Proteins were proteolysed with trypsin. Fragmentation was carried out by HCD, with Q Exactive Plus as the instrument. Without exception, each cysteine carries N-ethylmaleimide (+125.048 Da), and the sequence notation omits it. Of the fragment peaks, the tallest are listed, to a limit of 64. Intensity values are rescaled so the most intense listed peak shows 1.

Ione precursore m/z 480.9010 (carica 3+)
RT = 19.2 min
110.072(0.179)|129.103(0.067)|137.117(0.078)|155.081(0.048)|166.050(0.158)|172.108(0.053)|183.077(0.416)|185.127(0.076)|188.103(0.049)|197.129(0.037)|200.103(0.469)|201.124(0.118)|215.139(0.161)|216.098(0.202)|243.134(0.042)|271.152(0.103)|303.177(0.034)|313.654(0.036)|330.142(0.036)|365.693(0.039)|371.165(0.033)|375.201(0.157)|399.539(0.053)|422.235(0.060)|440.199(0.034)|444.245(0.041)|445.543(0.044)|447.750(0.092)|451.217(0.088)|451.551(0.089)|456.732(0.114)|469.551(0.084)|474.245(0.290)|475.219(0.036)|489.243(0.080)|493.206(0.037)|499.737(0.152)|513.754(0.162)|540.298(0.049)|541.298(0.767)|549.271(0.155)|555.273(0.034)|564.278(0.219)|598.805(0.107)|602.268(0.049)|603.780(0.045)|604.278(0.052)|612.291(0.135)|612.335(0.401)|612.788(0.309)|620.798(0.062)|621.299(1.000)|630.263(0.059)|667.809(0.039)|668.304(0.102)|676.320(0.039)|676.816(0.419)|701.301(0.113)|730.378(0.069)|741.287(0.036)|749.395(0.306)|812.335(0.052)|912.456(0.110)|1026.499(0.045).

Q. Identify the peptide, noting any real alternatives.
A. AQNTNYHAPTSAR[Label:13C(6)15N(4)] 99%

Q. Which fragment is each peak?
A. y11²⁺ = 621.299, y5 = 541.298, b2 = 200.103, y12-NH3²⁺ = 676.816, b2-NH3 = 183.077, y6 = 612.335, y11-NH3²⁺ = 612.788, y7 = 749.395, y10²⁺ = 564.278, int NT = 216.098, immonium H = 110.072, y9²⁺ = 513.754, y7²⁺ = 375.201, y11-H2O²⁺ = 612.291, y8²⁺ = 456.732, y8 = 912.456, y5²⁺ = 271.152, y1 = 185.127, a2 = 172.108, b7-NH3 = 812.335, int NT-CO = 188.103, y9 = 1026.499, y4 = 444.245, y12-H2O²⁺ = 676.320, int NTNY = 493.206, int NTN = 330.142, y10-H2O²⁺ = 555.273